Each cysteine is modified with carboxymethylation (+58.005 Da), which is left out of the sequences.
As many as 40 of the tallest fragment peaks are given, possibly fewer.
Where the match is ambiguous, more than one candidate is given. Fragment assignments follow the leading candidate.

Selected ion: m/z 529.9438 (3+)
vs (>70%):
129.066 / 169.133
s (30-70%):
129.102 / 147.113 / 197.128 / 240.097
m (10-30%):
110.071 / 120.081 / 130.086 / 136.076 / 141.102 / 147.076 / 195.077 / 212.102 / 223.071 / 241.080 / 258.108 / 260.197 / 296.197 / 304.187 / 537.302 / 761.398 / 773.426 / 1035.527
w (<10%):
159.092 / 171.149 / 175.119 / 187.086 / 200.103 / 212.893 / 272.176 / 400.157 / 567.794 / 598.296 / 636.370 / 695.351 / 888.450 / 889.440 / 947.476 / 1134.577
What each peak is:
  147.11 y1 +K
  260.20 y2 +I
  537.30 y4 +YN
  636.37 y5 +V
  773.43 y6 +H
  888.45 y7 +N(deam)
  1035.53 y8 +F
  1134.58 y9 +V
  567.79 y9^2+
  258.11 b2 +EQ
  129.10 y1-H2O
  130.09 y1-NH3
  240.10 b2-H2O
  241.08 b2-NH3
  296.20 internal-PVV
  695.35 internal-PVVFN(deam)H
  110.07 H immonium
  120.08 F immonium
  136.08 Y immonium
Ranked matches:
#1 EQPVVFN(deam)HVYNIK, secure, 99%
Formula: C74H110N18O21
Error: +0.2 ppm
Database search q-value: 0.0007
Source protein: Tenascin-R (TNR, F7C5R7)
Protein positions: 60-72
Measured neutral mass: 1586.810 Da

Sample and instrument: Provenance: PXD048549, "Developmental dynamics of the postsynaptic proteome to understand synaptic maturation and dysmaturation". The study covers Callithrix jacchus and Mus musculus. Sample conditions: health: normal; time: adult; extract: postsynaptic density fraction. The protease used was trypsin. Instrument: Q Exactive HF-X, HCD.